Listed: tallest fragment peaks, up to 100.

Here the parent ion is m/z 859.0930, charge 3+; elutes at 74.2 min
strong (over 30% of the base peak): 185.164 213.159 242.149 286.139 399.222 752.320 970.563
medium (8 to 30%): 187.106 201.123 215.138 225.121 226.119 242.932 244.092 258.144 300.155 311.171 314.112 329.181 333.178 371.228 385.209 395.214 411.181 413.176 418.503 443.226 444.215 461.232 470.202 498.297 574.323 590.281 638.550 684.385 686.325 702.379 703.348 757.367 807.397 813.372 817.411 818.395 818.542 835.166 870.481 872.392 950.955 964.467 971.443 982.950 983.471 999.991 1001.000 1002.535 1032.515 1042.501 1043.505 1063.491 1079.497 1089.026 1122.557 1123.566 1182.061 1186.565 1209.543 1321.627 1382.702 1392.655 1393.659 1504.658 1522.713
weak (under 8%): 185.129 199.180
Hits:
- VLADVLGYSHQALEDFDQIQADK | 99%
Error: -1.2 ppm | Measured neutral mass: 2574.257 Da
Peak identities:
- a2+, 185.164
- b2+, 213.159
- b4+, 399.222
- int. ADV, 286.139
- y3+, 333.178
- y12+ 13C, 1393.659
- y19++, 1089.026
- y4+, 461.232
- y9+, 1079.497
- y11+, 1321.627
- y12+, 1392.655
- int. LAD, 300.155
- y21++, 1182.061
- y6+, 702.379
- y7+, 817.411
- a4+, 371.228
- y4-NH3+, 444.215
- y4-H2O+, 443.226
- y5+, 574.323
- y8+, 964.467
- y17++, 982.950
- int. DVLG, 385.209
- b5+, 498.297

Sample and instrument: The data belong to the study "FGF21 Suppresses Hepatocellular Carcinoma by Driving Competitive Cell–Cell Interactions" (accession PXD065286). Origin (species): Canis lupus familiaris. Sample conditions: strain: MDCK; material: cells; genotype: FLAG-tagged ASK1 stable expression with tetracycline-inducible Scrib shRNA; extract: biotin switch, anti-FLAG immunoprecipitation of ASK1, trypsin digest. Protein cleavage by trypsin. Instrument: Q Exactive.